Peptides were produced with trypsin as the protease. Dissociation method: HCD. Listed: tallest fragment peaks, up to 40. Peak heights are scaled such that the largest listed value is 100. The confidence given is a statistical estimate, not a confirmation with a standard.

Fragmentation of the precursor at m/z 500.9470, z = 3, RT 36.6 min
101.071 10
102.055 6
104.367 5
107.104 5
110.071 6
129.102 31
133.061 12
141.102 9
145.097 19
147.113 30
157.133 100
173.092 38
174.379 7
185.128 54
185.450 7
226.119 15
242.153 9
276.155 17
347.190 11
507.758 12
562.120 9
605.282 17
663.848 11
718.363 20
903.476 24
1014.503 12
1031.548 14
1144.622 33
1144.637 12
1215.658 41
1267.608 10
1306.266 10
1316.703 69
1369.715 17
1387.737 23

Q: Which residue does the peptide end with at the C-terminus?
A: Lysine, K.

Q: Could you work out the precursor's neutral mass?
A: With 1.00728 as the proton mass, (m/z − 1.00728) × 3 = 1499.819 Da.

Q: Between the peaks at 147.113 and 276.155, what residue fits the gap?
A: The gap comes to 129.042. The residue that fits is glutamate (E), residue mass 129.043.

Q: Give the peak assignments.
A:
101.071 imm(Q)
102.055 imm(E)
129.102 y1-H2O
145.097 AT-CO internal
147.113 y1
157.133 a2
173.092 AT internal
185.128 b2
276.155 y2
347.190 y3
507.758 y8-NH3++
605.282 y5
718.363 y6
903.476 y7
1014.503 y8-NH3
1031.548 y8
1144.622 y9
1215.658 y10
1316.703 y11
1369.715 y12-H2O
1387.737 y12

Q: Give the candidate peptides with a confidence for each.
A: LATALQK(cam)LEEAEK
Match confidence: 0.90
Lower-ranked matches: none close

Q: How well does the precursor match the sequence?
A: The calculated m/z comes out at 500.9471, for an error of -0.2 ppm.

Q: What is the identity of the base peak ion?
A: The peak at m/z 157.133 belongs to a2, i.e. the first 2 residues (LA), charge 1+, minus CO.

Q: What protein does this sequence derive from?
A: Tropomyosin alpha-3 chain (TPM3, Q5KR47, Bos taurus), residues 106 to 118 (other genes whose proteins hold it: 11).